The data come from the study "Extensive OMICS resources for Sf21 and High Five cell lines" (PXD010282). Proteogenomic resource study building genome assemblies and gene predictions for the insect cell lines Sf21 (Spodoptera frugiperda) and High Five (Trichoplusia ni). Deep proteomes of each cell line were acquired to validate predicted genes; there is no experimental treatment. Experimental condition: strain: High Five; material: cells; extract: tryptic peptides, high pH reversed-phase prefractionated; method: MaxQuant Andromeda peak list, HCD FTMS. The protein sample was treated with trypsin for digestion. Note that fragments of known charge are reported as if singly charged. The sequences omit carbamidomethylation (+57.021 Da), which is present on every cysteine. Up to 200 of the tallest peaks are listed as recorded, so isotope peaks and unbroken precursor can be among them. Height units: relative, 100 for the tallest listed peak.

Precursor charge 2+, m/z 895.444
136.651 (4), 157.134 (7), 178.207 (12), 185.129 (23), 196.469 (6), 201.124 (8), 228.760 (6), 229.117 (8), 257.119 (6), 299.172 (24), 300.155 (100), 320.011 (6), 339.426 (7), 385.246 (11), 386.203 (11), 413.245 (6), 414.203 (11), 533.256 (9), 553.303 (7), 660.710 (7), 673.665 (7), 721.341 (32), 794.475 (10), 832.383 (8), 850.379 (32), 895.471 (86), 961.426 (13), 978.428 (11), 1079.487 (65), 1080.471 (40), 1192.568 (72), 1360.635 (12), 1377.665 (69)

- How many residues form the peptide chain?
  It contains 16 residues.

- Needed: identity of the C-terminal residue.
  K (lysine).

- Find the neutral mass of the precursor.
  1788.873 Da, i.e. (m/z − 1.00728) × 2.

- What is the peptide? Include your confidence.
  LADLGQLTQESTEEQK
Confidence in the match: 99%
Runners-up: none in contention

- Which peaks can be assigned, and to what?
  - 300.155: b3
- 1192.568: y10
- 1079.487: y9
- 850.379: y7
- 721.341: y6
- 299.172: LGQ internal
- 185.129: b2
- 1360.635: y12-NH3
- 386.203: y3-H2O
- 533.256: y4
- 201.124: DL-CO internal
- 229.117: DL internal
- 157.134: a2

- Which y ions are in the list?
  y4, y6, y7, y9 and y10.

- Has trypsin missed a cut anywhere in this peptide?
  Missed sites: 0.